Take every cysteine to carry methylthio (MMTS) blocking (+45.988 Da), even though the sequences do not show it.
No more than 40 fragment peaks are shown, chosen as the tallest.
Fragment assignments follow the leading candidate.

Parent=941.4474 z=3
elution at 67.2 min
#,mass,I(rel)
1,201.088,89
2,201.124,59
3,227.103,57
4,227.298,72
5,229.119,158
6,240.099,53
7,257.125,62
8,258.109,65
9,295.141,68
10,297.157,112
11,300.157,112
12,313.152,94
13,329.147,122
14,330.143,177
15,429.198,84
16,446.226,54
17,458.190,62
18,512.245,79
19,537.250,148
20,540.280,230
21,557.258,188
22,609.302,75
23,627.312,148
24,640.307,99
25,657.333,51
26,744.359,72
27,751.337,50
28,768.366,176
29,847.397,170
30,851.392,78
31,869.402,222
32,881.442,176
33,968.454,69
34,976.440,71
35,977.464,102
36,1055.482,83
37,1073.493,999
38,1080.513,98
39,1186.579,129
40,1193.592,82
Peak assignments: y3+ (330.14) | y5+ (540.28) | y6+ (627.31) | y8+ (847.40) | y9+ (976.44) | y10+ (1073.49) | y10++ (537.25) | y11+ (1186.58) | y18++ (977.46) | b2+ (229.12) | b3+ (300.16) | b4+ (429.20) | b5+ (557.26) | b8+ (869.40) | y6-H2O+ (609.30) | y10-H2O+ (1055.48) | b8-H2O+ (851.39) | a2+ (201.12) | EA internal (201.09) | PE internal (227.10) | EQ-H2O internal (240.10) | QQ internal (257.13) | EQ internal (258.11) | QPS-H2O internal (295.14) | QPA internal (297.16) | QPS internal (313.15) | AEQ internal (329.15) | EAEQ internal (458.19) | PAQSQ internal (512.25) | PAQSQQ internal (640.31)
Interpretation: VEAEQPSQPAQSQQQLPEGYSPIHSS
Estimated probability: 0.90
Elemental formula: C120H184N34O45; Calculated mass: 2821.3155 Da; Explained intensity: 82%; Bond coverage: 12 of 25; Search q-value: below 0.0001; Taxon: Arabidopsis thaliana; Termini: one end was not made by the enzyme

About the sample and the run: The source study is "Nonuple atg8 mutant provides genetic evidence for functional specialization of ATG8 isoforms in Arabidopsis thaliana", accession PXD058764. The sample derives from Arabidopsis thaliana. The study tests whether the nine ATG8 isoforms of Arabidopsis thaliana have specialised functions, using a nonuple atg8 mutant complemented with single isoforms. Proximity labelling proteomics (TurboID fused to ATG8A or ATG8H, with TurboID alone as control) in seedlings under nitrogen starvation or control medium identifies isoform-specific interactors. Experimental condition: strain: Col-0; material: seedlings, 7-day-old; extract: streptavidin pull-down of biotinylated proteins, on-bead trypsin digest. Enzyme: trypsin. Note that the data were acquired on Orbitrap Exploris 480 with HCD fragmentation.